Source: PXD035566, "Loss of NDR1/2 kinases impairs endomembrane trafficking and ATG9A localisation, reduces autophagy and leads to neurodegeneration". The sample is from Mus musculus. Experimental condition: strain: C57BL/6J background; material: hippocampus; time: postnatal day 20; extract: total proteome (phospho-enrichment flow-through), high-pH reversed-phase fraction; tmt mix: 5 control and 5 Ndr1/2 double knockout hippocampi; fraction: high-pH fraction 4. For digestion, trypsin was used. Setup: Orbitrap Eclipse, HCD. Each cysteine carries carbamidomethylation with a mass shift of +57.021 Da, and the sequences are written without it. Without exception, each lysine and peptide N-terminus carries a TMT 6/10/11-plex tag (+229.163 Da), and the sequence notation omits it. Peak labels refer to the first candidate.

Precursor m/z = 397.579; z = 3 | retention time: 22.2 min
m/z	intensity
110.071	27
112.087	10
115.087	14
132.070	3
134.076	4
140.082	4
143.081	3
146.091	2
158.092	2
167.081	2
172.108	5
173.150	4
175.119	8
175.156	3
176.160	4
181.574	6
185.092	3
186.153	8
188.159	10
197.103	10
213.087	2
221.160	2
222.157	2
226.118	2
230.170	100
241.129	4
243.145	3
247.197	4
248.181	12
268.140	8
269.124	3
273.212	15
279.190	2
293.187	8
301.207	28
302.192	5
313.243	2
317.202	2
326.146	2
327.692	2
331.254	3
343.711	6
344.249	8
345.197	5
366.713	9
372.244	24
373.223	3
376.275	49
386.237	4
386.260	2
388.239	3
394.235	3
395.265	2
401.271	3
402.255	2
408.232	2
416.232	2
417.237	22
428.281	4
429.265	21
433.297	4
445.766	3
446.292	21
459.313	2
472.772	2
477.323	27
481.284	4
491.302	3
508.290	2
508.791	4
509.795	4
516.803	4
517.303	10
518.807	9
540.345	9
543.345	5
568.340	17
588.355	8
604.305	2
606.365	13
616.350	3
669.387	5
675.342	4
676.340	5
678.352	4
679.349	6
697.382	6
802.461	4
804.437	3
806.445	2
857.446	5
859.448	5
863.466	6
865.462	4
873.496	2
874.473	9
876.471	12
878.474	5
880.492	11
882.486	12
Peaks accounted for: 376.275 y(1) +K, 477.323 y(2) +T, 606.365 y(3) +E, 445.766 y(6)²⁺ +AGR, 301.207 b(1) +A, 372.244 b(2) +A, 429.265 b(3) +G, 293.187 b(4)²⁺ +R, 408.232 b(6)²⁺ +ET, 459.313 y(2)-H2O, 588.355 y(3)-H2O, 373.223 y(4)-NH3²⁺, 802.461 y(5)-NH3, 873.496 y(6)-NH3, 568.340 b(4)-NH3, 697.382 b(5)-NH3, 273.212 a(1), 344.249 a(2), 401.271 a(3), 112.087 immonium R-NH3, 230.170 intact tag
Best hit: AAGRETK (99%)
Molecular formula: C45[13C]8H93N13[15N]2O15
Calculated monoisotopic mass: 1189.7185 Da
Matched intensity: 45%
Cleavages seen: 6 of 6
Organism: Mus musculus